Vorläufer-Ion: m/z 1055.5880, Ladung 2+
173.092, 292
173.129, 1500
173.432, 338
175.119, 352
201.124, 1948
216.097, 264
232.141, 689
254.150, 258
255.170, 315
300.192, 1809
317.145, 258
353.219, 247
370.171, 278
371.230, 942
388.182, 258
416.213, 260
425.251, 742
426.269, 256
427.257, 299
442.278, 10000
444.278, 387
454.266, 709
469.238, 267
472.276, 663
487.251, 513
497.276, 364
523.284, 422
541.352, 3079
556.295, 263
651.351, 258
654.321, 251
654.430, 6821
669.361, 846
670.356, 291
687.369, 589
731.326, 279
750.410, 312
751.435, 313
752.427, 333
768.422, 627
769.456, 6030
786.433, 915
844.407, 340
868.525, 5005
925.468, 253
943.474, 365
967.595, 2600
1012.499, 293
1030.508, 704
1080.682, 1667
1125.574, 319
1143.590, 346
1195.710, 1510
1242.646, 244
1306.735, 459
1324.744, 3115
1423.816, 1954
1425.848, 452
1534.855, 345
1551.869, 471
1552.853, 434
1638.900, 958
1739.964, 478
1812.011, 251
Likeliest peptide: SLVATSQVEDLVVN(+0.98)LVPLGR
P(correct): 99%
Other candidates: n/a
Modifications: deamidation on N14
Chemical formula: C93H160N24O31
Monoisotopic mass: 2109.1681 Da
Matched intensity: 89%
Bonds covered: 17 of 19
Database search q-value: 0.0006
Peak assignments: y1 = 175.119, y2 = 232.141, y4 = 442.278, y5 = 541.352, y6 = 654.430, y7 = 769.456, y8 = 868.525, y9 = 967.595, y10 = 1080.682, y11 = 1195.710, y12 = 1324.744, y13 = 1423.816, y14 = 1551.869, y15 = 1638.900, y16 = 1739.964, b2 = 201.124, b3 = 300.192, b4 = 371.230, b5 = 472.276, b7 = 687.369, b8 = 786.433, b10 = 1030.508, b11 = 1143.590, b12 = 1242.646, y4-17 = 425.251, y7-17 = 752.427, y12-18 = 1306.735, y14-17 = 1534.855, b4-18 = 353.219, b5-18 = 454.266, b7-18 = 669.361, b8-18 = 768.422, b10-18 = 1012.499, b11-18 = 1125.574, a2 = 173.129, int. AT = 173.092, int. SQ = 216.097, int. TSQ = 317.145, int. ATSQ = 388.182, int. TSQV = 416.213, int. DLVV = 427.257

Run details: Cleaved with trypsin. Instrument = Orbitrap Fusion; fragmentation = HCD.